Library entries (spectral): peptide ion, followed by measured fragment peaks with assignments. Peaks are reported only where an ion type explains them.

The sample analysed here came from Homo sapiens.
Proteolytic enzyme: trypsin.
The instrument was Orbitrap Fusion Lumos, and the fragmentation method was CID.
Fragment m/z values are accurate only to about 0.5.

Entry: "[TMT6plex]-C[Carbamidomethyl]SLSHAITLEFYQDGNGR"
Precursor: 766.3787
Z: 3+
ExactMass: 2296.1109
masses: [403.25, 407.94, 443.45, 500.05, 518.32, 519.28, 534.50, 550.55, 598.13, 607.16, 629.30, 646.34, 647.36, 659.38, 671.69, 677.38, 678.36, 745.27, 809.43, 810.41, 814.46, 826.88, 956.48, 998.59, 1033.99, 1068.53, 1085.52, 1198.62, 1299.72, 1412.77]
heights: [98, 285, 561, 391, 178, 38, 96, 365, 327, 144, 38, 153, 66, 38, 999, 119, 46, 541, 252, 157, 60, 219, 285, 38, 120, 40, 267, 97, 146, 38]
ion: ["y4", "b5(2+)", "b6(2+)", "b7(2+)", "y5", "y5 iso1", "y9-18(2+)", "b8(2+)", "b9-18(2+)", "b9(2+)", "y6-17", "y6", "y6 iso1", "b4-18", "b10(2+)", "b4", "b4 iso1", "b11(2+)", "y7", "y7 iso1", "b5", "b12(2+)", "y8", "b7", "b16(2+)", "y9-17", "y9", "y10", "y11", "y12"]
Confidence in the match: firm, 99%

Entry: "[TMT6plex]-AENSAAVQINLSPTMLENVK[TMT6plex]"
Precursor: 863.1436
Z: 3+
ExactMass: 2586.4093
masses: [376.30, 436.80, 475.34, 557.39, 580.87, 589.44, 624.42, 670.93, 702.38, 705.67, 714.49, 718.40, 773.44, 813.39, 831.63, 872.57, 1000.58, 1097.78, 1106.70, 1113.65, 1142.69, 1160.70, 1161.60, 1229.72, 1247.74, 1248.84, 1340.88, 1427.87]
heights: [323, 205, 68, 200, 244, 241, 142, 999, 110, 120, 435, 149, 186, 99, 189, 256, 168, 132, 868, 146, 64, 526, 130, 86, 250, 85, 193, 205]
ion: ["y1", "b7(2+)", "y2", "b9(2+)", "y8(2+)", "y3", "y9(2+)", "b11(2+)", "b5", "b12-18(2+)", "b12(2+)", "y4", "b6", "b14(2+)", "y5", "b7", "b8", "b19-18(2+)", "b19(2+)", "b9", "y8-18", "y8", "y8 iso1", "y9-18", "y9", "y9 iso1", "b11", "b12"]
Confidence in the match: firm, 99%

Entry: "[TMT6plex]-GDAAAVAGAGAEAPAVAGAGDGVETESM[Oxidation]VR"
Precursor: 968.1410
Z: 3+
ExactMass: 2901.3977
masses: [421.46, 508.31, 544.40, 615.42, 621.61, 637.43, 705.40, 714.50, 715.48, 738.48, 739.43, 755.22, 785.57, 790.76, 831.73, 842.51, 854.78, 867.46, 868.49, 913.58, 914.65, 1018.92, 1023.64, 1041.61, 1042.66, 1138.57, 1170.67, 1171.72, 1195.62, 1196.62, 1223.77, 1241.73, 1266.61, 1267.71, 1323.60, 1324.68, 1394.65, 1395.69, 1508.90, 1509.85, 1579.90, 1580.92, 1661.87, 1662.84]
heights: [86, 219, 78, 123, 421, 121, 91, 261, 106, 296, 91, 535, 256, 445, 270, 81, 265, 481, 221, 251, 177, 199, 187, 124, 85, 130, 360, 211, 353, 282, 81, 999, 89, 89, 315, 294, 197, 200, 172, 202, 145, 155, 148, 167]
ion: ["y3", "y4", "b4", "b5", "b13(2+)", "y5", "b15(2+)", "b6", "b6 iso1", "y6", "y6 iso1", "b16(2+)", "b7", "b17(2+)", "y17(2+)", "b8", "b19(2+)", "y7", "y7 iso1", "b9", "b9 iso1", "b23(2+)", "y9 or b11-18", "b11", "b11 iso1", "y10", "b12", "b12 iso1", "y11", "y11 iso1", "b13-18", "b13 or b27(2+)", "y12", "y12 iso1", "y13", "y13 iso1", "y14", "y14 iso1", "b16", "b16 iso1", "b17", "b17 iso1", "y17", "y17 iso1"]
Confidence in the match: firm, 99%